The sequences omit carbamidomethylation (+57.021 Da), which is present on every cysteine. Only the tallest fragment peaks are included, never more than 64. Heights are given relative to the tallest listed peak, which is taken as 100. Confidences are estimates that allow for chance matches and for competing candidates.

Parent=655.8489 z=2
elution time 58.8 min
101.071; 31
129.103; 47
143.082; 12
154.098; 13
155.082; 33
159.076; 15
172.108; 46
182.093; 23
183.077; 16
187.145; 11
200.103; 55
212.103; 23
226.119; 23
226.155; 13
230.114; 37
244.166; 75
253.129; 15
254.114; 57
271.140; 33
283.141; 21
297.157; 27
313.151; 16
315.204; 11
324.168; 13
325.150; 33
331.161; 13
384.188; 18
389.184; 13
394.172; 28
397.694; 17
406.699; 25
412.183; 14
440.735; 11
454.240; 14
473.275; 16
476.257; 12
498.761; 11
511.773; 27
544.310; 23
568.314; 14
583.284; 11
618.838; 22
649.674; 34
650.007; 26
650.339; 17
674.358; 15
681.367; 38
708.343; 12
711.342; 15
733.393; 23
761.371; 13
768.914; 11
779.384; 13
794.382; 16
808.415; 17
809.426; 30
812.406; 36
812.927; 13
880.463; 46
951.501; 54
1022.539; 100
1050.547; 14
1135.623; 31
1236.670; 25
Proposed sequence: KMEIYQKENK, probability 45%; MKEIAEAYLGGK via the M+1 peak, probability 5%; other, probability 50%
More than one peptide fits the precursor and some of the fragments.
Neutral mass: 1309.683 Da
Ion assignments, assuming the first:
809.426 → y6
389.184 → b3 +KME
1050.547 → b8
129.103 → y1-H2O
583.284 → y9-NH3(2+)
324.168 → b5-H2O(2+)
101.071 → Imm-Q
Looks chimeric with: QAAASATQTIAAAQHAASAPK, 3+, precursor 655.68. Ions: b2 200.103, y2 244.166, b3 271.140, y3 315.204, y5 473.275, y6 544.310, y7 681.367, y9 880.463, y10 951.501, y11 1022.539, y12 1135.623, y13 1236.670

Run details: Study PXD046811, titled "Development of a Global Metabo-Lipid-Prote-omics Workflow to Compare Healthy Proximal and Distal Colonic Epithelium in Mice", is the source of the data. organism=Mus musculus. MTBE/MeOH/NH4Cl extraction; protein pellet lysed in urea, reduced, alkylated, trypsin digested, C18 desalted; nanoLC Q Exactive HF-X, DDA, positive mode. The sample: genotype: wild type; health: healthy. The peptides result from digestion with trypsin. Acquisition: HCD on Q Exactive HF-X.